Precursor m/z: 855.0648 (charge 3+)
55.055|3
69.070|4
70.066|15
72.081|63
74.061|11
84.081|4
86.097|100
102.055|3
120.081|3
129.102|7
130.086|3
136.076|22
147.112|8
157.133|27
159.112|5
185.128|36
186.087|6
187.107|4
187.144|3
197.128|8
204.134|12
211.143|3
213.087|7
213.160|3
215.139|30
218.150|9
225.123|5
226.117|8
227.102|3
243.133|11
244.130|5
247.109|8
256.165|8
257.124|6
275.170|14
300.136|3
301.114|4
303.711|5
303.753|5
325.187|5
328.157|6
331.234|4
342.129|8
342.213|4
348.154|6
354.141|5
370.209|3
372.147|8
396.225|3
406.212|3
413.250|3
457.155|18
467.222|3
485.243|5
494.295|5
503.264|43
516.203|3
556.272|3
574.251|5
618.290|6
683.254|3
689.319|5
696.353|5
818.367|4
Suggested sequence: ELPDEDPETYTIVGSVEADPMAGK [90%]
Mods: none; Formula: C110H171N25O43S; Precursor mass error: +1.7 ppm; Protein match: Transcription elongation factor GreA (greA, A0A3F3H8M5); Protein's organism: Fructobacillus tropaeoli; Stretches of unproven order: E1-L2, P3-V16, E17-A18
Fragment ions: 70.066 immonium P, 72.081 immonium V, 74.061 y_1++, 84.081 immonium K-NH3, 86.097 immonium L/I, 102.055 a_1+, 129.102 y_1-H2O+, 130.086 y_1-NH3+, 136.076 immonium Y, 147.112 y_1+, 187.107 y_2-NH3+, 204.134 y_2+, 211.143 int(LP), 213.087 int(PD), 213.160 int(IV), 215.139 a_2+, 225.123 b_2-H2O+, 226.117 int(VGS-H2O), 227.102 int(PE), 243.133 b_2+, 244.130 int(VGS), 275.170 y_3+, 300.136 int(PMA), 342.129 int(PDE), 406.212 y_4+, 457.155 int(PDED), 503.264 y_5+, 618.290 y_6+, 683.254 int(PDEDPE), 818.367 y_8+

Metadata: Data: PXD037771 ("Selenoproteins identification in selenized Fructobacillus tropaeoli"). Sample origin: Fructobacillus tropaeoli. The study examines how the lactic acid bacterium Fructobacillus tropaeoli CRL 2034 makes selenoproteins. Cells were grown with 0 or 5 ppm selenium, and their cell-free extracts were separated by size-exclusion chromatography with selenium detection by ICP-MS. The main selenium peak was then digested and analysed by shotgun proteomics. Recorded for this sample: strain: CRL 2034; material: cell-free extract; medium: MRSf; time: 24 h growth; extract: size-exclusion chromatography selenium peak fraction, trypsin digest. Peptides were generated by digestion with trypsin. MS/MS on Q Exactive HF, fragmentation by HCD.